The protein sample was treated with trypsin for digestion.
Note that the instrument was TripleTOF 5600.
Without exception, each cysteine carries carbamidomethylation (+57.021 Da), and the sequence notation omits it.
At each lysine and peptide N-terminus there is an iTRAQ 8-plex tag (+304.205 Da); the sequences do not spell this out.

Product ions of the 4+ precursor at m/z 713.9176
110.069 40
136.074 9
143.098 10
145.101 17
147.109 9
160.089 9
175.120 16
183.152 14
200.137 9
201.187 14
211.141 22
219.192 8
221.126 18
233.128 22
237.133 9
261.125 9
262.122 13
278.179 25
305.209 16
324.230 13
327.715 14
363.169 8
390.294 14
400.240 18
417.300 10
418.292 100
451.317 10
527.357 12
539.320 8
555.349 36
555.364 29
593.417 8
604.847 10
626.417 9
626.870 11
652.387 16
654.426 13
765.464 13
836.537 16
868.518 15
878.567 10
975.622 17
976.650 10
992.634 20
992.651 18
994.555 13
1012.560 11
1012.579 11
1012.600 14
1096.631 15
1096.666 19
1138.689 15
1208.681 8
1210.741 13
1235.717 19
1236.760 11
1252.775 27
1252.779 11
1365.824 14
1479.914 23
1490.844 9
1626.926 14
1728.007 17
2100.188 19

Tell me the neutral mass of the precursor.
First m/z − 1.00728, then × 4: 2851.641 Da.

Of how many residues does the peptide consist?
It has 22 residues.

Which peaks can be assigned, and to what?
y1 175.12
y8 992.63
y10 1252.78
y10 2+ 626.87
y11 1365.82
y13 1626.93
y14 1728.01
y18 2100.19
b1 418.29
b2 555.35
b2 2+ 278.18
b3 654.43
b3 2+ 327.72
b5 868.52
b7 1012.58
y5-NH3 652.39
y6-NH3 765.46
y7-NH3 878.57
y8-NH3 975.62
y9-NH3 1138.69
y10-NH3 1235.72
b7-H2O 994.56
b9-H2O 1208.68
b9-H2O 2+ 604.85
a1 390.29
a2 527.36
a3 626.42
int(PY-CO) 233.13
int(HV) 237.13
int(PY) 261.13
int(PLI) 324.23
int(TFN) 363.17
int(PLILR) 593.42
imm H 110.07
imm Y 136.07
whole tag 305.21

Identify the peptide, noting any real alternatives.
#1 IHVVDSGLTFNLPYPLILRPQR [99%]